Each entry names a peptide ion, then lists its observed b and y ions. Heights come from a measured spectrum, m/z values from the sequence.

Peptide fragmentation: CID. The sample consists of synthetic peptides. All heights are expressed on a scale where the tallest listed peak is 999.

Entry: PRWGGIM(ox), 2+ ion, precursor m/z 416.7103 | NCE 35
166.053	430 "y1"
254.161	250 "b2"
279.137	70 "y2"
334.187	40 "b6(2+)"
336.159	40 "y3"
393.180	60 "y4"
440.240	40 "b3"
497.262	70 "b4"
554.283	100 "b5"
579.260	190 "y5"
667.367	999 "b6"
735.361	30 "y6"

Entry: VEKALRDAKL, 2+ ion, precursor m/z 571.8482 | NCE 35
229.118	30 "b2"
260.197	40 "y2"
331.234	180 "y3"
357.213	30 "b3"
393.745	30 "y7(2+)"
428.250	60 "b4"
442.253	20 "b8(2+)"
446.261	30 "y4"
457.793	370 "y8(2+)"
506.301	999 "b9(2+)"
522.314	40 "y9(2+)"
541.334	50 "b5"
602.362	40 "y5"
697.436	30 "b6"
715.446	80 "y6"
786.483	150 "y7"
812.462	360 "b7"
883.500	110 "b8"
914.578	60 "y8"

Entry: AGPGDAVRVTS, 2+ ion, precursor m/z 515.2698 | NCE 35
207.098	30 "y2"
283.140	30 "b4"
362.690	20 "b8(2+)"
398.167	160 "b5"
412.225	40 "b9(2+)"
451.241	999 "y9(2+)"
462.267	120 "y4"
462.749	450 "b10(2+)"
469.204	40 "b6"
479.751	100 "y10(2+)"
561.336	100 "y5"
568.273	50 "b7"
632.373	110 "y6"
724.374	40 "b8"
747.400	50 "y7"
804.421	30 "y8"
823.442	100 "b9"

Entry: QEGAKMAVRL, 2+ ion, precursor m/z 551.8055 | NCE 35
288.203	214 "y2"
387.271	143 "y3"
423.255	143 "y8(2+)"
458.309	571 "y4"
486.258	999 "b9(2+)"
589.349	214 "y5"
645.302	71 "b6"
717.444	71 "y6"
845.503	143 "y8"

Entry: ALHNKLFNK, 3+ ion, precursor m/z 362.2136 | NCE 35
147.113	20 "y1"
185.128	100 "b2"
261.156	90 "y2"
282.666	30 "b5(2+)"
322.187	50 "b3"
325.205	70 "y5(2+)"
339.208	200 "b6(2+)"
382.227	120 "y6(2+)"
408.224	130 "y3"
412.742	20 "b7(2+)"
436.230	10 "b4"
450.756	999 "y7(2+)"
469.764	30 "b8(2+)"
507.298	110 "y8(2+)"
521.308	60 "y4"
564.325	40 "b5"

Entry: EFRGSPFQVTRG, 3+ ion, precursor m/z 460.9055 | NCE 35
216.632	80 "y4(2+)"
232.140	50 "y2"
245.624	30 "b4(2+)"
280.661	210 "y5(2+)"
333.188	400 "y3"
337.666	130 "b6(2+)"
354.195	20 "y6(2+)"
402.722	519 "y7(2+)"
411.201	430 "b7(2+)"
432.257	999 "y4"
433.219	240 "b3"
446.238	170 "y8(2+)"
475.230	470 "b8(2+)"
524.764	230 "b9(2+)"
552.799	20 "y10(2+)"
560.315	809 "y5"
575.288	50 "b10(2+)"
577.273	80 "b5"
626.333	30 "y11(2+)"
653.339	30 "b11(2+)"
674.326	20 "b6"
707.383	60 "y6"
804.436	50 "y7"
821.394	110 "b7"
949.453	20 "b8"

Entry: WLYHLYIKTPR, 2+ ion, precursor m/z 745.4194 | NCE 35
272.172	220 "y2"
300.171	100 "b2"
307.703	20 "y5(2+)"
357.192	200 "b5(2+)"
373.219	579 "y3"
389.235	40 "y6(2+)"
445.777	80 "y7(2+)"
463.234	130 "b3"
495.266	40 "b7(2+)"
501.314	160 "y4"
514.306	310 "y8(2+)"
559.313	50 "b8(2+)"
595.838	999 "y9(2+)"
600.293	190 "b4"
609.837	80 "b9(2+)"
614.398	539 "y5"
652.380	200 "y10(2+)"
658.364	100 "b10(2+)"
713.377	759 "b5"
777.462	659 "y6"
876.440	160 "b6"
890.546	480 "y7"
989.524	210 "b7"
1027.605	350 "y8"
1117.619	210 "b8"
1190.668	160 "y9"
1218.667	50 "b9"
1303.752	20 "y10"
1315.720	50 "b10"

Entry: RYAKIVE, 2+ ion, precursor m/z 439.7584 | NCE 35
148.060	108 "y1"
247.129	307 "y2"
316.698	61 "b5(2+)"
360.213	15 "y3"
366.232	999 "b6(2+)"
391.209	46 "b3"
519.304	307 "b4"
632.388	384 "b5"
722.408	15 "y6"
731.456	123 "b6"

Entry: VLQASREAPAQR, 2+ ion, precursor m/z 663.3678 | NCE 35
213.160	66 "b2"
303.178	44 "y2"
341.218	143 "b3"
374.215	44 "y3"
412.255	33 "b4"
414.228	22 "y7(2+)"
457.744	44 "y8(2+)"
471.267	702 "y4"
493.262	44 "y9(2+)"
499.287	33 "b5"
512.283	11 "b10(2+)"
542.305	999 "y5"
557.292	88 "y10(2+)"
576.312	33 "b11(2+)"
613.834	33 "y11(2+)"
655.389	395 "b6"
671.347	241 "y6"
784.431	692 "b7"
827.448	132 "y7"
855.468	768 "b8"
914.480	33 "y8"
952.521	44 "b9"
985.517	11 "y9"
1023.558	154 "b10"
1151.617	483 "b11"

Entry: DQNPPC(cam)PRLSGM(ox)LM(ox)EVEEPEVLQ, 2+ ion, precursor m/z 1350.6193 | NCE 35
585.324	200 "y5"
712.272	20 "b6"
714.367	30 "y6"
815.363	20 "b14(2+)"
843.409	30 "y7"
879.884	30 "b15(2+)"
929.418	10 "b16(2+)"
942.478	10 "y8"
965.426	20 "b8"
993.940	30 "b17(2+)"
994.987	10 "y17(2+)"
1058.461	100 "b18(2+)"
1071.520	10 "y9"
1078.510	30 "b9"
1123.529	20 "y19(2+)"
1165.542	40 "b10"
1172.055	999 "y20(2+)"
1218.556	10 "y10"
1221.043	410 "b21(2+)"
1222.563	130 "b11"
1229.077	90 "y21(2+)"
1277.585	470 "b22(2+)"
1293.106	10 "y22(2+)"
1369.599	20 "b12"
1482.683	30 "b13"
1535.697	10 "y13"
1629.718	50 "b14"
1758.761	60 "b15"
1857.829	100 "b16"
1986.872	70 "b17"
1988.967	60 "y17"